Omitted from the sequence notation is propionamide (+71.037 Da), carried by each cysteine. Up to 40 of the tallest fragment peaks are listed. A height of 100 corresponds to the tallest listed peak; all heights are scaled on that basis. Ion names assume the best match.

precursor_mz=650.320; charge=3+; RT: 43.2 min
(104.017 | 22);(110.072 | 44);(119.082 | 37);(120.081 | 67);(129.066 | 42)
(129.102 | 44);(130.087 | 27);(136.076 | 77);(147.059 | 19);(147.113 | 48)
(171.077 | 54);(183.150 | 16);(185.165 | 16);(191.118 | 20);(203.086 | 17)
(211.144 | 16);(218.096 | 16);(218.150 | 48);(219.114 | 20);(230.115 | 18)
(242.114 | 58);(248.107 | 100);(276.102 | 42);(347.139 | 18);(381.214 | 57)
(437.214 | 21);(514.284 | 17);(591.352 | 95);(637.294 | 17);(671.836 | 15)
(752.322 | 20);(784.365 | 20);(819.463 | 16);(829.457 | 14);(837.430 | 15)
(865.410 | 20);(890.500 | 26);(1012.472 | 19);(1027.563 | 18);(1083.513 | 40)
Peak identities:
mz,ion
248.107,a2
591.352,y5
136.076,imm Y
120.081,imm F
381.214,y3
218.150,y2
147.113,y1
110.072,imm H
129.102,y1-H2O
276.102,b2
130.087,y1-NH3
890.500,y8
437.214,internal-HALD
219.114,internal-AF
191.118,internal-AF-CO
1027.563,y9
347.139,b3
514.284,y9^2
183.150,internal-PI-CO
819.463,y7
211.144,internal-PI
837.430,y15^2
671.836,y12^2
Putative IDs:
1. TCAFIDAEHALDPIYAK | 99%
Mods: only the fixed ones
Explained intensity: 66%
Bond coverage: 10 of 16
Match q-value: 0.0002

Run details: Protease used: trypsin. Instrument of acquisition: Q Exactive.